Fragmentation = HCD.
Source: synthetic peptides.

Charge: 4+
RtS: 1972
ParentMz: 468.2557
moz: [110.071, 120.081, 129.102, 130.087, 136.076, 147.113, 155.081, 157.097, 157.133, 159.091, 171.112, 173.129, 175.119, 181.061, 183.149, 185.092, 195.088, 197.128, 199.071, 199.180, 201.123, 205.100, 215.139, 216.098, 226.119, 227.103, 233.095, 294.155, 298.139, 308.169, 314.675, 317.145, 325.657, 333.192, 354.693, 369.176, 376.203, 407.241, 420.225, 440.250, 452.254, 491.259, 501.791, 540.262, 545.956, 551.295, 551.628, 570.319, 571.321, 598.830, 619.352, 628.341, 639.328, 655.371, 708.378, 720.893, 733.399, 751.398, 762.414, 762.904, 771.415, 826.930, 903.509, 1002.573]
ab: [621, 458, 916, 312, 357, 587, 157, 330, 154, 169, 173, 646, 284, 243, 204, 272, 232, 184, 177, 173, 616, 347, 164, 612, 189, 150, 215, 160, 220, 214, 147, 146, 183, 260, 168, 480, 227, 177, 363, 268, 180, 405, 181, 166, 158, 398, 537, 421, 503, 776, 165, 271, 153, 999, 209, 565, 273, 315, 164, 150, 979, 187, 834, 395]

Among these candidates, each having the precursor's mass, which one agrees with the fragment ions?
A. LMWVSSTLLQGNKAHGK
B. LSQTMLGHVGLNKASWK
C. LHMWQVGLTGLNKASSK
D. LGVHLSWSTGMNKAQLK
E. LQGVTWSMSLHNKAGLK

B (LSQTMLGHVGLNKASWK). b and y ions matched in the spectrum: 2 for A, 16 for B, 1 for C, 4 for D and 1 for E.

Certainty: 99%
Assignments:
- immonium H, 110.071
- y1-18, 129.102
- y1-17, 130.087
- y1, 147.113
- internal VG, 157.097
- immonium W, 159.091
- internal LG, 171.112
- a2, 173.129
- internal GH, 195.088
- b2, 201.123
- internal TM-28, 205.100
- internal SQ, 216.098
- internal TM, 233.095
- internal GHV, 294.155
- internal LGH, 308.169
- internal SQT, 317.145
- y2, 333.192
- internal LGHV, 407.241
- y3, 420.225
- y8^2+, 452.254
- y4, 491.259
- y9^2+, 501.791
- y10^2+, 570.319
- y11^2+, 598.830
- y5, 619.352
- y12^2+, 655.371
- y13^2+, 720.893
- y6, 733.399
- y14-18^2+, 762.414
- y14-17^2+, 762.904
- y14^2+, 771.415
- y15-17^2+, 826.930
- y8, 903.509
- y9, 1002.573